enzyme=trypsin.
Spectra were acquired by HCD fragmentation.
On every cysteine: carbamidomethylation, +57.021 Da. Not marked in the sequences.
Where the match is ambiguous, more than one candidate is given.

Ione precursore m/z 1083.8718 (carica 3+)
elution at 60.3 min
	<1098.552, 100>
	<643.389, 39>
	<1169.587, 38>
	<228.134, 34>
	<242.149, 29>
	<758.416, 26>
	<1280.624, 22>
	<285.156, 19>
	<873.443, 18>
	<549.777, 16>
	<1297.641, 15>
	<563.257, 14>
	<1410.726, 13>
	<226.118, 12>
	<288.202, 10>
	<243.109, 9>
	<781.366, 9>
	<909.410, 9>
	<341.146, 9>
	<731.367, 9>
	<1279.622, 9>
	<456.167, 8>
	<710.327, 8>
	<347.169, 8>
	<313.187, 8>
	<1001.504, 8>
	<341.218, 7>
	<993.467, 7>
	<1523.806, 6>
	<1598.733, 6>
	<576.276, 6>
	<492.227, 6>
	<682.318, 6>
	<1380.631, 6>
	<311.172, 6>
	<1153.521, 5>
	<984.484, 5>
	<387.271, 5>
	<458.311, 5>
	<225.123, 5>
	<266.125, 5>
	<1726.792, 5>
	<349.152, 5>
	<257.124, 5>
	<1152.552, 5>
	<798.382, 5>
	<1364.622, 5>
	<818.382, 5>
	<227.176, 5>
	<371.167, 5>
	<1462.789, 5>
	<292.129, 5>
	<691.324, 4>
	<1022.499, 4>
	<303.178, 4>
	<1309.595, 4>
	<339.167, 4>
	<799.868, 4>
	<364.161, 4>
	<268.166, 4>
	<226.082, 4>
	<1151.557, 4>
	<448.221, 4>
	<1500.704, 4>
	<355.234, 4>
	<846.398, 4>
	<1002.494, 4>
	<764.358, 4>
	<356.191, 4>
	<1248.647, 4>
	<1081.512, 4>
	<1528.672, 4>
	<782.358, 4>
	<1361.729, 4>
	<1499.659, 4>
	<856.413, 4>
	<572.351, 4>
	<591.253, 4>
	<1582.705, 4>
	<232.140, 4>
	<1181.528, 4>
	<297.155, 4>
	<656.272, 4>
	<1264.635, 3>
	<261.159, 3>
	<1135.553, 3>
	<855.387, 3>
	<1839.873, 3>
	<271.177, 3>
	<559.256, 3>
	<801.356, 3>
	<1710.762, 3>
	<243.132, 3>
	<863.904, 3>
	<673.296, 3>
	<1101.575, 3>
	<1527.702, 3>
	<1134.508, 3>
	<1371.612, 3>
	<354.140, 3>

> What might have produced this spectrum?
NLGYQNQPEHQAFAQLLQAPQDDANAVIR
Assignment confidence: 99%

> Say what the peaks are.
226.118 [int(QP)]; 227.176 [int(LL)]; 228.134 [b2]; 242.149 [int(QL)]; 243.109 [int(QN)]; 257.124 [int(ANA)]; 266.125 [int(HQ)]; 271.177 [y2-NH3]; 285.156 [b3]; 288.202 [y2]; 292.129 [int(YQ)]; 297.155 [int(QAP)]; 313.187 [int(AQL)]; 341.146 [int(PQD)]; 347.169 [int(QAF)]; 349.152 [int(GYQ)]; 355.234 [int(QLL)]; 356.191 [int(ANAV)]; 364.161 [int(PEH)]; 371.167 [int(QNQ)]; 387.271 [y3]; 448.221 [b4]; 458.311 [y4]; 549.777 [y10²⁺]; 559.256 [b5-NH3]; 563.257 [int(PEHQA)]; 572.351 [y5]; 576.276 [b5]; 643.389 [y6]; 673.296 [b6-NH3]; 710.327 [int(PEHQAF)]; 758.416 [y7]; 764.358 [b13²⁺]; 799.868 [b14²⁺]; 801.356 [b7-NH3]; 818.382 [b7]; 855.387 [b15-NH3²⁺]; 856.413 [y8-NH3]; 863.904 [b15²⁺]; 873.443 [y8]; 984.484 [y9-NH3]; 1001.504 [y9]; 1081.512 [y10-NH3]; 1098.552 [y10]; 1152.552 [y11-NH3]; 1169.587 [y11]; 1181.528 [b10]; 1279.622 [y12-H2O]; 1280.624 [y23²⁺]; 1297.641 [y12]; 1309.595 [b11]; 1380.631 [b12]; 1410.726 [y13]; 1523.806 [y14]; 1527.702 [b13]; 1598.733 [b14]; 1726.792 [b15]; 1839.873 [b16]

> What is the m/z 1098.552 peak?
m/z 1098.552 is due to y10, that is, the last 10 residues (PQDDANAVIR), charge 1+.

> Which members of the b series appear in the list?
b2, b3, b4, b5, b7, b10, b11, b12, b13, b14, b15 and b16.

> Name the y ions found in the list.
y2, y3, y4, y5, y6, y7, y8, y9, y10, y11, y12, y13, y14 and y23.